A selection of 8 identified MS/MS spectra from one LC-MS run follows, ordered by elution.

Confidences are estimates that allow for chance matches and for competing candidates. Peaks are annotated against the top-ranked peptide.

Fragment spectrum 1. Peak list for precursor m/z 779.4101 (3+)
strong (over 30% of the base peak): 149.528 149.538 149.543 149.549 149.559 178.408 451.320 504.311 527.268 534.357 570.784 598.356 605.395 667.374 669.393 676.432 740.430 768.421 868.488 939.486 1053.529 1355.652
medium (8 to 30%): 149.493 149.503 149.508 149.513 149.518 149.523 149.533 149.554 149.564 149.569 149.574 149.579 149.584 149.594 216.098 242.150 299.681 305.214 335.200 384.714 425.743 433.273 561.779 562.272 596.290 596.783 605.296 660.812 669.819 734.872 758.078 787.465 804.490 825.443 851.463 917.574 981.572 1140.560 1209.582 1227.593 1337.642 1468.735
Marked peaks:
451.320: y(1)
598.356: y(2)
299.681: y(2)++
669.393: y(3)
335.200: y(3)++
740.430: y(4)
868.488: y(5)
981.572: y(6)
433.273: b(1)
504.311: b(2)
667.374: b(3)
768.421: b(4)
825.443: b(5)
939.486: b(6)
1053.529: b(7)
1140.560: b(8)
1227.593: b(9)
1355.652: b(10)
1468.735: b(11)
534.357: y(2)-CH4SO
605.395: y(3)-CH4SO
676.432: y(4)-CH4SO
804.490: y(5)-CH4SO
851.463: y(5)-NH3
917.574: y(6)-CH4SO
1209.582: b(9)-H2O
1337.642: b(10)-H2O
758.078: prec-CH4SO+++
216.098: internal SQ
242.150: internal QI
305.214: tag ion
Plausible peptides:
- [+304.2071]-QAYTGNNSSQIQAAM[+15.9949]K[+304.2071] | very high
Calculated mass: 2335.2087 Da; Share of listed intensity explained: 52%; Organism: Homo sapiens

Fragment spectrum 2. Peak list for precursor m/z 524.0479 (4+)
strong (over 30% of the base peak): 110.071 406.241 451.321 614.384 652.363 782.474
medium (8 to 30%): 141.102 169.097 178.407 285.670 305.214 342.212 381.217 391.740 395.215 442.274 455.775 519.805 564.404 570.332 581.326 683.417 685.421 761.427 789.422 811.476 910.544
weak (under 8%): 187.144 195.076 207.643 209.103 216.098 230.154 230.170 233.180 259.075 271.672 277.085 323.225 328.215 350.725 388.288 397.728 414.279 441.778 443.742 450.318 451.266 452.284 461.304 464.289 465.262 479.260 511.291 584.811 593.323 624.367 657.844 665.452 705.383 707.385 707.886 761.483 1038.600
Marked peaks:
451.321: y(1)
564.404: y(2)
665.452: y(3)
442.274: b(1)
570.332: b(2)
285.670: b(2)++
683.417: b(3)
342.212: b(3)++
811.476: b(4)
406.241: b(4)++
910.544: b(5)
455.775: b(5)++
1038.600: b(6)
519.805: b(6)++
593.323: b(7)++
657.844: b(8)++
761.483: y(4)-H2O
397.728: b(4)-NH3++
511.291: b(6)-NH3++
584.811: b(7)-NH3++
414.279: a(1)
216.098: internal NT
259.075: internal M[+15.9949]E-H2O
277.085: internal M[+15.9949]E
110.071: immonium H
305.214: tag ion
Plausible peptides:
- [+304.2071]-HQLQVQM[+15.9949]ENTLK[+304.2071] | very high
Calculated mass: 2092.1596 Da; Share of listed intensity explained: 47%; Organism: Homo sapiens

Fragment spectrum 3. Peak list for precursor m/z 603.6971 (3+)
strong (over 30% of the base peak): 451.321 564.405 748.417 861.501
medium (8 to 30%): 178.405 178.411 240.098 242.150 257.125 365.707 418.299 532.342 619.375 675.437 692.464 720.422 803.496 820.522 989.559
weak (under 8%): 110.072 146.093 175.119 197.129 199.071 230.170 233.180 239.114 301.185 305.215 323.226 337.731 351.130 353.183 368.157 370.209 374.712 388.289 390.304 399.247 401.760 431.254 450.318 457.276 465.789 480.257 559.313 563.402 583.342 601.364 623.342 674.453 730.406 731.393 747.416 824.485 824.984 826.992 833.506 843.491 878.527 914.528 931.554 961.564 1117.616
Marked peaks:
451.321: y(1)
564.405: y(2)
692.464: y(3)
820.522: y(4)
418.299: b(1)
532.342: b(2)
619.375: b(3)
748.417: b(4)
861.501: b(5)
989.559: b(6)
1117.616: b(7)
674.453: y(3)-H2O
675.437: y(3)-NH3
803.496: y(4)-NH3
931.554: y(5)-NH3
601.364: b(3)-H2O
730.406: b(4)-H2O
731.393: b(4)-NH3
843.491: b(5)-H2O
390.304: a(1)
720.422: a(4)
833.506: a(5)
961.564: a(6)
242.150: internal LQ
257.125: internal QQ
370.209: internal LQQ
305.215: tag ion
Plausible peptides:
- [+304.2071]-LNSELQQQLK[+304.2071] | very high
Calculated mass: 1808.0653 Da; Share of listed intensity explained: 73%

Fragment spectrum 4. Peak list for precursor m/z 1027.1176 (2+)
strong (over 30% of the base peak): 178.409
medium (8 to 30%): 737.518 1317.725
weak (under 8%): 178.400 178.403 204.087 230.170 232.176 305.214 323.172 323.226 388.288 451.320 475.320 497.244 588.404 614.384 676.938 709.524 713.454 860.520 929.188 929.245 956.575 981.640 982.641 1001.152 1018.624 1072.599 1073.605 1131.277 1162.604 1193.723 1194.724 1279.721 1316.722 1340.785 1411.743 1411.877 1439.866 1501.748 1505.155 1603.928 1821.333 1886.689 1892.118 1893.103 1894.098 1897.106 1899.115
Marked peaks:
451.320: y(1)
614.384: y(2)
713.454: y(3)
860.520: y(4)
1072.599: y(6)
1316.722: y(8)
737.518: b(1)
981.640: b(3)
1193.723: b(5)
1340.785: b(6)
1439.866: b(7)
709.524: a(1)
305.214: tag ion
982.641: b(3) isotope
1194.724: b(5) isotope
Plausible peptides:
- [+304.2071]-K[+304.2071]PFPDFVYK[+304.2071] | very high
Calculated mass: 2052.2230 Da; Share of listed intensity explained: 25%; Organism: Homo sapiens

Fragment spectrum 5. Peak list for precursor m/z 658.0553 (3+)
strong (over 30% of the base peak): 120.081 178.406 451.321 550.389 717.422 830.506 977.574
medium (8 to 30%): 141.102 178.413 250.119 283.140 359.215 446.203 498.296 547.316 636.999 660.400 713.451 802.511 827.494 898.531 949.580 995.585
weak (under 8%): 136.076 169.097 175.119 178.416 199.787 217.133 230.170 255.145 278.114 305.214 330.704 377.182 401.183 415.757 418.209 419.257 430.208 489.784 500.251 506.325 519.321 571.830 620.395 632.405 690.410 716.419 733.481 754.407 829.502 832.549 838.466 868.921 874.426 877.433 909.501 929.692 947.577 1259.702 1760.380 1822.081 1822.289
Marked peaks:
451.321: y(1)
550.389: y(2)
713.451: y(3)
827.494: y(4)
898.531: y(5)
995.585: y(6)
498.296: y(6)++
571.830: y(7)++
419.257: b(1)
547.316: b(2)
660.400: b(3)
717.422: b(4)
830.506: b(5)
977.574: b(6)
1259.702: b(9)
489.784: y(6)-NH3++
519.321: a(2)
632.405: a(3)
802.511: a(5)
949.580: a(6)
141.102: internal PA-CO
169.097: internal PA
250.119: internal NY-CO
278.114: internal NY
283.140: internal PAN
377.182: internal NYV
430.208: internal FPAN
446.203: internal PANY
120.081: immonium F
136.076: immonium Y
305.214: tag ion
Plausible peptides:
- [+304.2071]-NQIGIFPANYVK[+304.2071] | very high
Calculated mass: 1971.1439 Da; Share of listed intensity explained: 67%; Organism: Homo sapiens

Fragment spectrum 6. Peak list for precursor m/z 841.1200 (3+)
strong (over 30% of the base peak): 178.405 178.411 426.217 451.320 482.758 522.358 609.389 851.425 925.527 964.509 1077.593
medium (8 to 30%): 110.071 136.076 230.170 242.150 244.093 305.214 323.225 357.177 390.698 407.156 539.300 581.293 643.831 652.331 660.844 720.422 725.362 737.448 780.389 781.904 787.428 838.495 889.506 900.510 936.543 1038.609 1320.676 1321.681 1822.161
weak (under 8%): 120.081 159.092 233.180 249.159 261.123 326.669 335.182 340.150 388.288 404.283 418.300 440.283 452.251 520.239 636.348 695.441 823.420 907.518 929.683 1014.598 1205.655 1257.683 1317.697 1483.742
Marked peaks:
451.320: y(1)
522.358: y(2)
609.389: y(3)
737.448: y(4)
838.495: y(5)
925.527: y(6)
1038.609: y(7)
452.251: b(1)
581.293: b(2)
652.331: b(3)
780.389: b(4)
851.425: b(5)
964.509: b(6)
1077.593: b(7)
1205.655: b(8)
1320.676: b(9)
1483.742: b(10)
720.422: y(4)-NH3
907.518: y(6)-H2O
787.428: b(5)-CH4SO
900.510: b(6)-CH4SO
242.150: internal LQ
244.093: internal QD
357.177: internal LQD
407.156: internal QDY
520.239: internal LQDY
136.076: immonium Y
305.214: tag ion
1321.681: b(9) isotope
Plausible peptides:
- [+304.2071]-M[+15.9949]EAQALLQDYISTQSAK[+304.2071] | very high
Calculated mass: 2520.3391 Da; Share of listed intensity explained: 54%; Organism: Homo sapiens

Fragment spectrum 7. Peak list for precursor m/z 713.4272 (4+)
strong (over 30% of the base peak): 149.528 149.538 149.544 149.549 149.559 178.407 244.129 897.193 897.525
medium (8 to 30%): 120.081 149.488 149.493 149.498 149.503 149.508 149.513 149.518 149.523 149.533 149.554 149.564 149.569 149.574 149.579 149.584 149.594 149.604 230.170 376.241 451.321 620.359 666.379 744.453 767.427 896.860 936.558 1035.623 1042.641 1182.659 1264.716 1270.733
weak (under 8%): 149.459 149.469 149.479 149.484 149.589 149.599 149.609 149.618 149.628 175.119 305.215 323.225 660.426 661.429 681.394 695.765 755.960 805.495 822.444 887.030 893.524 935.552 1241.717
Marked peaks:
175.119: y(1)
376.241: y(4)++
1241.717: y(8)
1042.641: y(13)++
744.453: y(14)+++
620.359: b(3)
767.427: b(4)
755.960: b(8)++
805.495: b(9)++
887.030: b(10)++
936.558: b(11)++
120.081: immonium F
305.215: tag ion
Plausible peptides:
- [+304.2071]-SIDFPLTK[+304.2071]VYVVEGSK[+304.2071]R | high
Calculated mass: 2849.6837 Da; Share of listed intensity explained: 14%; Organism: Homo sapiens

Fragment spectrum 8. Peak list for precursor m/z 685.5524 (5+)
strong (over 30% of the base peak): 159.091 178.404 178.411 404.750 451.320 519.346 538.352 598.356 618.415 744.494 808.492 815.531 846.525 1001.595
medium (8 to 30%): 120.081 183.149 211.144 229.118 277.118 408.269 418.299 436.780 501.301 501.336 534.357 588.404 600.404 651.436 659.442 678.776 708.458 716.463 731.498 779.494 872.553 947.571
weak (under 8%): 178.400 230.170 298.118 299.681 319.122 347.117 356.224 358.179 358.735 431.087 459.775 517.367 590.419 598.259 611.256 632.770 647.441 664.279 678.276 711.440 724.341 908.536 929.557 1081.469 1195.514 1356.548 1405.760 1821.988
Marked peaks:
451.320: y(1)
598.356: y(2)
299.681: y(2)++
711.440: y(3)
356.224: y(3)++
808.492: y(4)
404.750: y(4)++
418.299: b(1)
519.346: b(2)
618.415: b(3)
731.498: b(4)
846.525: b(5)
947.571: b(6)
534.357: y(2)-CH4SO
647.441: y(3)-CH4SO
744.494: y(4)-CH4SO
872.553: y(5)-CH4SO
501.336: b(2)-H2O
600.404: b(3)-H2O
929.557: b(6)-H2O
590.419: a(3)
183.149: internal PI-CO
211.144: internal PI
229.118: internal ID
319.122: internal C[+57.0215]W-CO
347.117: internal C[+57.0215]W
358.179: internal PIM[+15.9949]
611.256: internal PGFGDH
120.081: immonium F
159.091: immonium W
Plausible peptides:
- [+304.2071]-LTVIDTPGFGDHINNENC[+57.0215]WQPIM[+15.9949]K[+304.2071] | high
Calculated mass: 3422.7248 Da; Share of listed intensity explained: 53%; Organism: Homo sapiens

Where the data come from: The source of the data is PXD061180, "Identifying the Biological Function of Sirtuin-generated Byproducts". The sample originates from Homo sapiens. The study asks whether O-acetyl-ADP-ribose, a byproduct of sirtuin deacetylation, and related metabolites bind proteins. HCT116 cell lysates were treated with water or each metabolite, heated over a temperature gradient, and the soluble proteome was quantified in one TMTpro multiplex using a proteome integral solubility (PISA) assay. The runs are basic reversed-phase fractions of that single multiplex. Sample conditions: strain: HCT116; material: cell lysate; extract: soluble fraction after 48-58 °C heat gradient; multiplexed treatments: water control, O-acetyl-ADP-ribose, ADP-ribose, nicotinamide, NAD, AMP (1 mM each). The digesting enzyme was trypsin. Precursors were fragmented using HCD; instrument: Orbitrap Fusion Lumos.